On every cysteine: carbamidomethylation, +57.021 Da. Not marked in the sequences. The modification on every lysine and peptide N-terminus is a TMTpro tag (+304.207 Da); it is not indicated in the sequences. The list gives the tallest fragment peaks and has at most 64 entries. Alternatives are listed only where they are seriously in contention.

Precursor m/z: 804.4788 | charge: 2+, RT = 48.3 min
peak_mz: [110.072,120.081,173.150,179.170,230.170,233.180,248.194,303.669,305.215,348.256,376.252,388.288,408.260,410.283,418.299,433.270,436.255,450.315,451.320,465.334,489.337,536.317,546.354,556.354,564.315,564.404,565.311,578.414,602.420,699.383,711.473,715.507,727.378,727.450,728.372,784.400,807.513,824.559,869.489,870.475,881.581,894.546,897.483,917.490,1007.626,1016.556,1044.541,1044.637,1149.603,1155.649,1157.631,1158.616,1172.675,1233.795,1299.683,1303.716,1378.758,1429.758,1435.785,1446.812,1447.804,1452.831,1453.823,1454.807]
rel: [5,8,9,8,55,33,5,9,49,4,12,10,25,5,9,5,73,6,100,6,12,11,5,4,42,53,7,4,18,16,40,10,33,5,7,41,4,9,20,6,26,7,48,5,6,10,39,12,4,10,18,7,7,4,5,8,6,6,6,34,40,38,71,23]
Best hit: MQYGLFLK
Est. probability: 0.99
Theoretical neutral mass: 1606.9402 Da
Bond coverage: 7 of 7
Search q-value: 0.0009
Order taken from the database: none
What each peak is: 120.081 = imm. F; 305.215 = whole tag; 408.260 = a1; 436.255 = b1; 451.320 = y1; 536.317 = a2; 564.315 = b2; 564.404 = y2; 699.383 = a3; 711.473 = y3; 727.378 = b3; 784.400 = b4; 824.559 = y4; 869.489 = a5; 881.581 = y5; 897.483 = b5; 1044.637 = y6; 1157.631 = b7

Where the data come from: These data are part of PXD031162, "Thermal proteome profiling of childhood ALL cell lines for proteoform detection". The sample under study is from Homo sapiens. Conditions of this sample: material: cells; health: childhood B cell precursor acute lymphoblastic leukemia; extract: soluble protein after heat treatment; fraction: 56. Enzyme: trypsin. The measurements used Q Exactive HF as the mass spectrometer and HCD for fragmentation.